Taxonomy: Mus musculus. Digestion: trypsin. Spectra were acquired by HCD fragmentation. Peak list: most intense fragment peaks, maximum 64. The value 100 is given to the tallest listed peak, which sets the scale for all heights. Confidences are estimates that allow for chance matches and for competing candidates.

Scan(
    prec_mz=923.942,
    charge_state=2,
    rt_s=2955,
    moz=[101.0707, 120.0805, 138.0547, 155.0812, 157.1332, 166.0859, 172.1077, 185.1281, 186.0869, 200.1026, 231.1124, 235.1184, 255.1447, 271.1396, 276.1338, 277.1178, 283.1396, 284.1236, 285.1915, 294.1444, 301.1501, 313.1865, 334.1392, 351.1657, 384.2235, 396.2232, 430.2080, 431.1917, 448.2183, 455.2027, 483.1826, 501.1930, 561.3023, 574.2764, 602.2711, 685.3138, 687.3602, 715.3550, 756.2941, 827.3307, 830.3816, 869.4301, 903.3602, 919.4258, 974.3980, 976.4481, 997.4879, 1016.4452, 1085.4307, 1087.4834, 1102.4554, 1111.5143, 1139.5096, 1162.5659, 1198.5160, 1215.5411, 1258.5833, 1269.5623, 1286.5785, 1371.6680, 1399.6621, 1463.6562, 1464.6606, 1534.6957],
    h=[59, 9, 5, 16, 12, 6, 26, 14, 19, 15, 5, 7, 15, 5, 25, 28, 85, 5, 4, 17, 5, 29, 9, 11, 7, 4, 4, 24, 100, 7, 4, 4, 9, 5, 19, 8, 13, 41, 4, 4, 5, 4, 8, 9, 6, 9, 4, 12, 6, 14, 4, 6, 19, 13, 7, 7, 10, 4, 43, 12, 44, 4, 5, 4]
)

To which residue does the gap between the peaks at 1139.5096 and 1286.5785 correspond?
Difference 147.0689, in line with phenylalanine (F) (residue mass 147.0684).

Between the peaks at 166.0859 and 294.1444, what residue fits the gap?
Gap 128.0585: glutamine (Q), residue mass 128.0586.

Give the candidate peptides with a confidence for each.
IAQAGEDPHGYFLPGQF (0.99)

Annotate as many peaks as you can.
* 166.09 = y1+ +F
* 294.14 = y2+ +Q
* 351.17 = y3+ +G
* 448.22 = y4+ +P
* 561.30 = y5+ +L
* 1162.57 = y10+
* 1463.66 = y13+ +GED
* 1534.70 = y14+ +A
* 185.13 = b2+ +IA
* 313.19 = b3+ +Q
* 384.22 = b4+ +A
* 685.31 = b7+ +GED
* 919.43 = b9+ +PH
* 976.45 = b10+ +G
* 1139.51 = b11+ +Y
* 1286.58 = b12+ +F
* 1399.66 = b13+ +L
* 276.13 = y2-H2O+
* 277.12 = y2-NH3+
* 334.14 = y3-NH3+
* 430.21 = y4-H2O+
* 431.19 = y4-NH3+
* 1269.56 = b12-NH3+
* 157.13 = a2+
* 285.19 = a3+
* 1111.51 = a11+
* 1258.58 = a12+
* 1371.67 = a13+
* 155.08 = int(PG)
* 172.11 = int(AQ-CO)
* 186.09 = int(GQ)
* 200.10 = int(AQ)
* 235.12 = int(PH)
* 271.14 = int(AQA)
* 283.14 = int(PGQ)
* 396.22 = int(LPGQ)
* 455.20 = int(PHGY)
* 602.27 = int(PHGYF)
* 715.36 = int(PHGYFL)
* 101.07 = imm. Q
* 120.08 = imm. F
* 1464.66 = y13+ 13C

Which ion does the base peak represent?
m/z 448.2183 is labelled y4+, which refers to the last 4 residues (PGQF), charge 1+.